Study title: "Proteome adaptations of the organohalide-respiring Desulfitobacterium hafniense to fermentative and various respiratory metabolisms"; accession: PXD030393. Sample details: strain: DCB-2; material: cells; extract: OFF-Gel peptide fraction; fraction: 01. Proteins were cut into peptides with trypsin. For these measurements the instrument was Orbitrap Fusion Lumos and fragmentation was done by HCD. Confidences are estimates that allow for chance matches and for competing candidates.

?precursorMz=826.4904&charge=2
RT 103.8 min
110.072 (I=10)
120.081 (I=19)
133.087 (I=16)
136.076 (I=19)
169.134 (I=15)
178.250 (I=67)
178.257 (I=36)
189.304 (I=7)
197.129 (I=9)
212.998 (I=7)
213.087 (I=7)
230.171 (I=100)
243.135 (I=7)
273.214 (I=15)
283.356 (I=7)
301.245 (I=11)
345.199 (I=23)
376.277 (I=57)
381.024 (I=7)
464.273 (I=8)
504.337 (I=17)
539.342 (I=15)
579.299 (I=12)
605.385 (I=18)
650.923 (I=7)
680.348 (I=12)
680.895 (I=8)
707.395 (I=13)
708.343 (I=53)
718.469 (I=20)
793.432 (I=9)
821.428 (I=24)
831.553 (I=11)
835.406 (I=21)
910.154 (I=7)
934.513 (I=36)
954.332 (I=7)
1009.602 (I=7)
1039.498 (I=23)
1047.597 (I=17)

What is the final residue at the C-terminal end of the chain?
Lysine (K).

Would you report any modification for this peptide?
Yes. On the peptide: a TMT 6/10/11-plex tag on the N-terminus and a TMT 6/10/11-plex tag on K10.

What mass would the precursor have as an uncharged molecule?
1650.966 Da, the result of (m/z minus 1.00728) times 2.

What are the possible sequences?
{"(+229.16)-DFSEILLTQK(+229.16)": "almost certain, 99%"}

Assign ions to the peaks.
| m/z | ion |
|---|---|
| 376.277 | y1 |
| 504.337 | y2 |
| 605.385 | y3 |
| 718.469 | y4 |
| 831.553 | y5 |
| 345.199 | b1 |
| 579.299 | b3 |
| 708.343 | b4 |
| 821.428 | b5 |
| 934.513 | b6 |
| 1047.597 | b7 |
| 464.273 | a2 |
| 680.348 | a4 |
| 793.432 | a5 |
| 243.135 | internal EI |
| 120.081 | imm F |
| 230.171 | cleaved tag |

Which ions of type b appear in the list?
b1, b3, b4, b5, b6 and b7.

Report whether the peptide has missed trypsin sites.
Missed cleavages: none.

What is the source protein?
Peptidase C26 (Dhaf_1349, B8G287), residues 88 to 97.

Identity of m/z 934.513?
The ion b6 accounts for m/z 934.513: the first 6 residues (DFSEIL), charge 1+.